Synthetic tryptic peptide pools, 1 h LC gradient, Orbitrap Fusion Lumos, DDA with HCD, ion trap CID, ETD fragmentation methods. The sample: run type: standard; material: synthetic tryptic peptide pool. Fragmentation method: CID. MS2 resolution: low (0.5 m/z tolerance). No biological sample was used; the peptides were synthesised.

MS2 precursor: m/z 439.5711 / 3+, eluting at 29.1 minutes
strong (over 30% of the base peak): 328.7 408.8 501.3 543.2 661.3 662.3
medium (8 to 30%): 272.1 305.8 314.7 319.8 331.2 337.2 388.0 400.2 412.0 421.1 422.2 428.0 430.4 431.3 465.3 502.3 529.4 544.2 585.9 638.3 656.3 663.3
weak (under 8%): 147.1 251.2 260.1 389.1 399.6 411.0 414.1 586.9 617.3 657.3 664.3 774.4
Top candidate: REQELC[Carbamidomethyl]LQLK
P(correct): 0.99
Also possible: n/a
Modified residues: carbamidomethylation on C6 | Theoretical neutral mass: 1315.6918 Da | Mass error: -0.3 ppm | Explained intensity: 77% | Cleavages seen: 7 of 9 | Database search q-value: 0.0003 | Measured neutral mass: 1315.691 Da | Residues whose order the peaks leave open: R1-Q3
Interpreted peaks: 147.1 = y1+, 251.2 = y4++, 260.1 = y2+, 272.1 = b4++, 319.8 = b5-H2O++, 328.7 = b5++, 331.2 = y5++, 388.0 = y6++, 399.6 = b6-H2O++, 408.8 = b6++, 414.1 = b3+, 465.3 = b7++, 501.3 = y4+, 502.3 = y4+ M+1, 529.4 = b8++, 543.2 = b4+, 544.2 = b4+ M+1, 585.9 = b9++, 638.3 = b5-H2O+, 656.3 = b5+, 657.3 = b5+ M+1, 661.3 = y5+, 662.3 = y5+ M+1, 774.4 = y6+